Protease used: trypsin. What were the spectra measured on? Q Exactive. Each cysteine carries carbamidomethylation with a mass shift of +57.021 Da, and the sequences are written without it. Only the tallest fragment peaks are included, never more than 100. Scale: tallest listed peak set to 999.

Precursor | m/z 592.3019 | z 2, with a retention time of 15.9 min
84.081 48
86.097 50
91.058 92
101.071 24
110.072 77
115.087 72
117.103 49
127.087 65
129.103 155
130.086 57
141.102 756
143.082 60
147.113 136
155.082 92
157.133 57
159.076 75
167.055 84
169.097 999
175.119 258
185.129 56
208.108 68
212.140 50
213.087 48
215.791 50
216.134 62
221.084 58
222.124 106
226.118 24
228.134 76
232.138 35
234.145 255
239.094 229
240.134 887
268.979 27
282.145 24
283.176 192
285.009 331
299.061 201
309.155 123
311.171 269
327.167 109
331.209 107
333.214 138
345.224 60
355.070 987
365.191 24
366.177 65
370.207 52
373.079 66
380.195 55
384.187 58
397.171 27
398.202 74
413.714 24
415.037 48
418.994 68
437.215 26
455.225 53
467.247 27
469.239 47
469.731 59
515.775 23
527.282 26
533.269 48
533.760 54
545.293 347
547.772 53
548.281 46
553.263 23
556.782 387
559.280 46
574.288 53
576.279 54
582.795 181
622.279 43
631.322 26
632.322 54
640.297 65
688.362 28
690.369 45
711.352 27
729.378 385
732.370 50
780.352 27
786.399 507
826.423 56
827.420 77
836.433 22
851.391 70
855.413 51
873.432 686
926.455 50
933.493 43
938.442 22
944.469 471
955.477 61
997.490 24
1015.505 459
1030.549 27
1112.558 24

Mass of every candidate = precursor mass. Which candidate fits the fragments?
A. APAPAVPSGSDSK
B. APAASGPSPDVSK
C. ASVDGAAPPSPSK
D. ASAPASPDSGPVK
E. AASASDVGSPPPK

Option: B; peptide: APAASGPSPDVSK. Matched b and y ion counts: 8 for A, 20 for B, 6 for C, 7 for D and 4 for E.

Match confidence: 0.99
Ion assignments:
* 147.113 = y1
* 234.145 = y2
* 333.214 = y3
* 545.293 = y5
* 632.322 = y6
* 729.378 = y7
* 365.191 = y7^2+
* 786.399 = y8
* 873.432 = y9
* 437.215 = y9^2+
* 944.469 = y10
* 1015.505 = y11
* 1112.558 = y12
* 556.782 = y12^2+
* 169.097 = b2
* 240.134 = b3
* 311.171 = b4
* 398.202 = b5
* 455.225 = b6
* 851.391 = b10
* 129.103 = y1-H2O
* 130.086 = y1-NH3
* 216.134 = y2-H2O
* 527.282 = y5-H2O
* 855.413 = y9-H2O
* 926.455 = y10-H2O
* 997.490 = y11-H2O
* 547.772 = y12-H2O^2+
* 222.124 = b3-H2O
* 380.195 = b5-H2O
* 141.102 = a2
* 212.140 = a3
* 283.176 = a4
* 370.207 = a5
* 115.087 = internal AA-CO
* 127.087 = internal GP-CO
* 143.082 = internal AA
* 155.082 = internal GP
* 159.076 = internal AS
* 213.087 = internal PD
* 282.145 = internal PSP
* 327.167 = internal PAAS
* 384.187 = internal PAASG
* 397.171 = internal PSPD
* 84.081 = imm K-NH3